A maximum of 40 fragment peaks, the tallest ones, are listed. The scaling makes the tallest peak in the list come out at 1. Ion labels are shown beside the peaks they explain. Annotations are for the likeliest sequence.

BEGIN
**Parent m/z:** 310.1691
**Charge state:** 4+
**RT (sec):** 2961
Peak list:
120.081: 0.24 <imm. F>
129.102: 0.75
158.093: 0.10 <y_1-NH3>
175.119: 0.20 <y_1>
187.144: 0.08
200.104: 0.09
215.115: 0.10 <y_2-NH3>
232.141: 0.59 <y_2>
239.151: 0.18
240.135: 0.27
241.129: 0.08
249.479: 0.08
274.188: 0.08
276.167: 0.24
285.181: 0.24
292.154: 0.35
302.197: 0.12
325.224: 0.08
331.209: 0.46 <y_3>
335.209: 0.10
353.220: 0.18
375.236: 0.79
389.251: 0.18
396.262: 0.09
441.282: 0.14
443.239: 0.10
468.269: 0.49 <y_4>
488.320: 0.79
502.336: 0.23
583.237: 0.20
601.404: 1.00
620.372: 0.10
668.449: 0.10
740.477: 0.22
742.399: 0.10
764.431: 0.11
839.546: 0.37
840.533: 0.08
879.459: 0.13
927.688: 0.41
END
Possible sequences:
1. DFRHTLHVGR (confidence 0.90)
Modifications: none
Elemental formula: C54H84N20O14
Calculated mass: 1236.6476 Da
Matched intensity: 21%
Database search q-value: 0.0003
Observed mass: 1236.647 Da
Order not fixed by the main ion series: D1-L6

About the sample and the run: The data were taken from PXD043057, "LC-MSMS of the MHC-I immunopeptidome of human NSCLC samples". The sample comes from Homo sapiens. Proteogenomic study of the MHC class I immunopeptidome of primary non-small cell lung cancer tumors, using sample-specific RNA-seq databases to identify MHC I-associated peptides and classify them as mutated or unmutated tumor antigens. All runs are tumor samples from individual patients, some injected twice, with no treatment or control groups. Experimental condition: material: lung tumor tissue; clinical group: non-small cell lung carcinoma; extract: MHC class I immunoprecipitation (W6/32), eluted peptides. Protease digestion: not performed. The mass spectrometer used for acquisition was orbitrap.